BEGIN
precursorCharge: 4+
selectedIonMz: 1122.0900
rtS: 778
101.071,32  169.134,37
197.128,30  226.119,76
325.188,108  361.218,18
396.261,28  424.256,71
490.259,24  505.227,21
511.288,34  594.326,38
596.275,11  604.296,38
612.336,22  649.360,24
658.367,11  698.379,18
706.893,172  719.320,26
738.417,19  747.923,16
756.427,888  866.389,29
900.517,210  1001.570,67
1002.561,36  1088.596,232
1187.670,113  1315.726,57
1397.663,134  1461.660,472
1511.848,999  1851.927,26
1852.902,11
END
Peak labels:
m/z 361.218: y3+ +VSR
m/z 490.259: y4+ +E
m/z 900.517: y8+
m/z 1001.570: y9+ +T
m/z 1088.596: y10+ +S
m/z 1187.670: y11+ +V
m/z 1315.726: y12+ +Q
m/z 658.367: y12++
m/z 706.893: y13++ +P
m/z 1511.848: y14+ +V
m/z 756.427: y14++
m/z 649.360: y12-H2O++
m/z 698.379: y13-NH3++
m/z 169.134: internal VP-CO
m/z 197.128: internal VP
m/z 226.119: internal PQ
m/z 325.188: internal VPQ
m/z 424.256: internal VPQV
m/z 101.071: immonium Q
Proposed peptide: NC[Carbamidomethyl]ELFEQLGEYKFQN[Deamidated]ALLVRYTKKVPQVSTPTLVEVSR
ID confidence: 20%
Lower-ranked matches: NC[Carbamidomethyl]ELFEQ[Deamidated]LGEYKFQNALLVRYTKKVPQVSTPTLVEVSR - 15%; NC[Carbamidomethyl]ELFEQLGEYKFQ[Deamidated]NALLVRYTKKVPQVSTPTLVEVSR - 10%; N[Deamidated]C[Carbamidomethyl]ELFEQLGEYKFQNALLVRYTKKVPQVSTPTLVEVSR - 10%
The fragments leave the site open.
Precursor neutral mass: 4484.331 Da

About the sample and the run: Species sampled: Homo sapiens. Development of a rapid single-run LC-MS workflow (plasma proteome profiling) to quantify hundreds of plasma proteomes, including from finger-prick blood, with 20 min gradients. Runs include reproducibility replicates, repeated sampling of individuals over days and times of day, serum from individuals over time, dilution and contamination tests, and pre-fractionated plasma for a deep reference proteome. Fragmentation | HCD.